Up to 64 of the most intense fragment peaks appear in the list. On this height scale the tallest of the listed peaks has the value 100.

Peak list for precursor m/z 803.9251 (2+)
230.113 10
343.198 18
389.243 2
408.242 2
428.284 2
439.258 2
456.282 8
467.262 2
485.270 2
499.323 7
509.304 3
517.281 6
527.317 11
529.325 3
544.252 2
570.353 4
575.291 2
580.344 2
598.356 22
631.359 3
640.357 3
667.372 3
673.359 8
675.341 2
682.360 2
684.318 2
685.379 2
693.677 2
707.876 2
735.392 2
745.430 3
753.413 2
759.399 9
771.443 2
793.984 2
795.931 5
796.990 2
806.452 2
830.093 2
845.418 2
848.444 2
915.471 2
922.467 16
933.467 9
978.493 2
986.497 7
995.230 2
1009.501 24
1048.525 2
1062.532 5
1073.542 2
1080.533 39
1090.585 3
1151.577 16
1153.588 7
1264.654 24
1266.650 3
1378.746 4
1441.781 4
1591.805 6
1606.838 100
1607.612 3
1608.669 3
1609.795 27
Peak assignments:
- 517.281: y3
- 759.399: y5
- 922.467: y6
- 1009.501: y7
- 1080.533: y8
- 1151.577: y9
- 1264.654: y10
- 753.413: y12(2+)
- 230.113: b2
- 343.198: b3
- 456.282: b4
- 527.317: b5
- 598.356: b6
- 685.379: b7
- 848.444: b8
- 1090.585: b10
- 1441.781: b12
- 1062.532: y8-18
- 439.258: b4-17
- 509.304: b5-18
- 580.344: b6-18
- 667.372: b7-18
- 1073.542: b10-17
- 428.284: a4
- 499.323: a5
- 1606.838: precursor
Best hit: TQILAASYELHK(+86.04)F
How sure: 0.90
Molecular formula: C75H115N17O22
Monoisotopic mass: 1605.8403 Da
Mass error: -2.9 ppm
Bond coverage: 10 of 12
Protein match: Spectrin beta chain, non-erythrocytic 1 (Sptbn1, Q62261)
Taxon: Mus musculus
Cleavage: one end was not made by the enzyme

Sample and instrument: The sample comes from Mus musculus. Conditions of this sample: material: kidney. Digest: trypsin. Which instrument? timsTOF Pro. Charge deconvolution was applied to those fragments whose charge was readable.